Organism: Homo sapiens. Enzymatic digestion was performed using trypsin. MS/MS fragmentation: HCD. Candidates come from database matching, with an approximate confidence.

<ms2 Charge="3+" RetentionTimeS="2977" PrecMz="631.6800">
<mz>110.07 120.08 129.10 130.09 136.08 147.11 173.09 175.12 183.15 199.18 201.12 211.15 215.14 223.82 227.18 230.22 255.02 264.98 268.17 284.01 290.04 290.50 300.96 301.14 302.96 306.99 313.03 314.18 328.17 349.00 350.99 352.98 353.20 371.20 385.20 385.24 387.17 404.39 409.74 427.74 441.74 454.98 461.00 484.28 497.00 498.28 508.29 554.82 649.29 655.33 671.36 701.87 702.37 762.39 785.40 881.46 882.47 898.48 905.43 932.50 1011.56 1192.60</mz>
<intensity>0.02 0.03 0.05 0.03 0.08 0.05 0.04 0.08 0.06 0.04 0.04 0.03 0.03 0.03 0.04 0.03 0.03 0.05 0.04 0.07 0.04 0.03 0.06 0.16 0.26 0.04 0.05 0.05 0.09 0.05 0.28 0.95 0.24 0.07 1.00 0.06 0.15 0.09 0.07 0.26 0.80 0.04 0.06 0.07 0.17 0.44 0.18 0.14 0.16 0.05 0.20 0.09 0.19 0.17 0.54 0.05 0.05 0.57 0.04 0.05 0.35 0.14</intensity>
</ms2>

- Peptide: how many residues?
  Residues: 15.

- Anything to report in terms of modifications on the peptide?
  Modified: yes (oxidation on M3).

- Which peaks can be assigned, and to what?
  175.12 [y1 +R]; 508.29 [y4 +GLY]; 671.36 [y5 +Y]; 785.40 [y6 +N]; 898.48 [y7 +L]; 1011.56 [y8 +L]; 655.33 [b5]; 328.17 [b5++]; 385.20 [b6++ +N]; 882.47 [b7 +L]; 441.74 [b7++]; 498.28 [b8++ +L]; 554.82 [b9++ +L]; 881.46 [y7-NH3]; 199.18 [int. LL-CO]; 227.18 [int. LL]; 110.07 [imm(H)]; 136.08 [imm(Y)]

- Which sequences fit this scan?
  IRM[+15.9949]THNLLLNYGLYR
Confidence: very high

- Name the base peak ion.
  Identity of m/z 385.20: b6++ - the first 6 residues (IRMTHN), charge 2+.

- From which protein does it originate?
  Histone deacetylase 1 (HDAC1, Q13547), residues 35 to 49; the same sequence is also encoded elsewhere (other genes: 1).